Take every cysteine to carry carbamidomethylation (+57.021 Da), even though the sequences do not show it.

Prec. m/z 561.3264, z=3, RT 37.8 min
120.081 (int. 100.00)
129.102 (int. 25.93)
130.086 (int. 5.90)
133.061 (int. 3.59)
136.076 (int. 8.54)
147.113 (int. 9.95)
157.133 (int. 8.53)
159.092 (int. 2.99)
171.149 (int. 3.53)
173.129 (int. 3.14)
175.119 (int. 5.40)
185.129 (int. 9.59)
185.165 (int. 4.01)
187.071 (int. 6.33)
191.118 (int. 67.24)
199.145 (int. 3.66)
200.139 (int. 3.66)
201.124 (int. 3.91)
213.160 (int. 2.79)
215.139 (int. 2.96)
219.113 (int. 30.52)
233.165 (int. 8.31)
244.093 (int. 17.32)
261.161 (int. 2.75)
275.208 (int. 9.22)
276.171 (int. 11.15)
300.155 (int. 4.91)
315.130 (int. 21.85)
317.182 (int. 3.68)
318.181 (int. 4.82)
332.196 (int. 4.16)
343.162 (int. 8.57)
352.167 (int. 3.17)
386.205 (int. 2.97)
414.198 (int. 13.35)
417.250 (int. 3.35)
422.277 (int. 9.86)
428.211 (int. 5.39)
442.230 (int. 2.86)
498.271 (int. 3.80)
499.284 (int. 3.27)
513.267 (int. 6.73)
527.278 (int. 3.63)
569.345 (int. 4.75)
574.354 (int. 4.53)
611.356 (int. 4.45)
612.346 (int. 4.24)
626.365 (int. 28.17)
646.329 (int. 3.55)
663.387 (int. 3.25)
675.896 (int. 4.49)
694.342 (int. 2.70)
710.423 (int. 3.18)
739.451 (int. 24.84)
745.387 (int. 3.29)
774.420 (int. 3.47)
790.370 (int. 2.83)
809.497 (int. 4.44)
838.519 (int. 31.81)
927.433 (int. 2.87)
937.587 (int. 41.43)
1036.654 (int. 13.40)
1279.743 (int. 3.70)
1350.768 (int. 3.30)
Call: AFIADQVVVIGFFKK
Match confidence: firm
Modifications: none | Formula: C83H128N18O19 | Precursor error: -1.7 ppm | Matched intensity: 85% | Backbone bonds with an ion: 12 of 14 | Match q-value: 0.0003 | Organism: Trichuris suis | Stretches of unproven order: A1-F2, D5-Q6
Peak assignments: immonium F (120.081) | a_2 (191.118) | y_8 (937.587) | y_7 (838.519) | b_2 (219.113) | y_5 (626.365) | y_1-H2O (129.102) | y_6 (739.451) | ADQ internal (315.130) | DQ internal (244.093) | y_9 (1036.654) | ADQV internal (414.198) | FK internal (276.171) | y_1 (147.113) | y_3 (422.277) | IA internal (185.129) | y_2 (275.208) | DQV internal (343.162) | IA-CO internal (157.133) | FI-CO internal (233.165) | AD internal (187.071) | y_1-NH3 (130.086) | IADQ internal (428.211) | IAD internal (300.155) | IGF internal (318.181) | y_4 (569.345) | y_12^2 (675.896) | b_3 (332.196) | VI-CO internal (185.165) | y_11 (1279.743) | VV internal (199.145) | VV-CO internal (171.149) | VIGF internal (417.250) | y_12 (1350.768) | b_7 (745.387) | GFF internal (352.167) | DQVV internal (442.230) | VI internal (213.160) | FI internal (261.161)

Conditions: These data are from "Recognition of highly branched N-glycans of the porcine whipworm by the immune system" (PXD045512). Sample organism: Trichuris suis. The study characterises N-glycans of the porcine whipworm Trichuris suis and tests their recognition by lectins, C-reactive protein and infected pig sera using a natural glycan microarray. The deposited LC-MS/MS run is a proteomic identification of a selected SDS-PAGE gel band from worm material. The digest was prepared with trypsin. The instrument in this experiment was Q Exactive.